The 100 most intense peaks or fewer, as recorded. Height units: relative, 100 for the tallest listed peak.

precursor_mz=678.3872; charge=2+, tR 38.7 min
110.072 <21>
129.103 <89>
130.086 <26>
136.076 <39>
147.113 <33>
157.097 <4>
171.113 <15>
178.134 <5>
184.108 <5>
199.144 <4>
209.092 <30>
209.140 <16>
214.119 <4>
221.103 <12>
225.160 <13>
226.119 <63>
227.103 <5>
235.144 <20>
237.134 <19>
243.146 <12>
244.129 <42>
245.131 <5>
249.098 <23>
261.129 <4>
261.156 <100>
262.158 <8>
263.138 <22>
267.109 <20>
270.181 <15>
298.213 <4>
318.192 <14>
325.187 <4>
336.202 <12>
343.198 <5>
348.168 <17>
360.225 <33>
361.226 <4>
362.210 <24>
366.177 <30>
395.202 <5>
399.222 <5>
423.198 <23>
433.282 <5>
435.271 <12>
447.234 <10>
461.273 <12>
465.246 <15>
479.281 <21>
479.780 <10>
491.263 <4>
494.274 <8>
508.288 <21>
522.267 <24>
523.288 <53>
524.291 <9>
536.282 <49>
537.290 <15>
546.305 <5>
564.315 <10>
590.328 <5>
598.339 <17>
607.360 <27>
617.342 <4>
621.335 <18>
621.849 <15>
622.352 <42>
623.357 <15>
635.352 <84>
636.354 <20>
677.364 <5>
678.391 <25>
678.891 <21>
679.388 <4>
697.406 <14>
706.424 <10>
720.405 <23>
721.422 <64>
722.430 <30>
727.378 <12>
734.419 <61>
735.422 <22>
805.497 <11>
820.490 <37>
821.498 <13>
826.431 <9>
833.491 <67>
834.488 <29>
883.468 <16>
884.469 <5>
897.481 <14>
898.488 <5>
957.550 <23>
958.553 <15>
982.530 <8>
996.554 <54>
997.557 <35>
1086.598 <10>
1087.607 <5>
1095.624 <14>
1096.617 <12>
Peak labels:
y1 +K 147.113
y2 +N 261.156
y3 +V 360.225
y4 +Y 523.288
y5 +V 622.352
y6 +V 721.422
y7 +V 820.490
y8 +H 957.550
y8^2+ 479.281
y9 +E 1086.598
y11^2+ +GV 621.849
b2 +IG 171.113
b3 +V 270.181
b4 +E 399.222
b5 +H 536.282
b6 +V 635.352
b7 +V 734.419
b8 +V 833.491
b9 +Y 996.554
b10 +V 1095.624
y1-H2O 129.103
y1-NH3 130.086
y2-H2O 243.146
y2-NH3 244.129
y3-NH3 343.198
b6-H2O 617.342
a5 508.288
a6 607.360
a7 706.424
a8 805.497
parent^2+ 678.391
int GV 157.097
int VV 199.144
int HV-CO 209.140
int VN 214.119
int VY-CO 235.144
int HV 237.134
int EH-H2O 249.098
int VY 263.138
int EH 267.109
int VVV 298.213
int HVV 336.202
int VEH-H2O 348.168
int VVY 362.210
int VEH 366.177
int GVEH 423.198
int HVVV 435.271
int VVVY 461.273
int VEHV 465.246
Imm-H 110.072
Imm-Y 136.076
y2-NH3 M+1 245.131
y2 M+1 262.158
y3 M+1 361.226
y8^2+ M+1 479.780
y4 M+1 524.291
b5 M+1 537.290
y5 M+1 623.357
b6 M+1 636.354
parent^2+ M+1 678.891
parent^2+ M+2 679.388
y6 M+1 722.430
b7 M+1 735.422
y7 M+1 821.498
b8 M+1 834.488
y8 M+1 958.553
b9 M+1 997.557
y9 M+1 1087.607
Best candidate: IGVEHVVVYVNK (confidence 99%)
Formula: C63H102N16O17 | Theoretical neutral mass: 1354.7609 Da | Precursor error: -0.8 ppm | Explained intensity: 81% | Taxon: Homo sapiens

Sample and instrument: The biological source of the sample is Homo sapiens. Precursor fragmentation: HCD.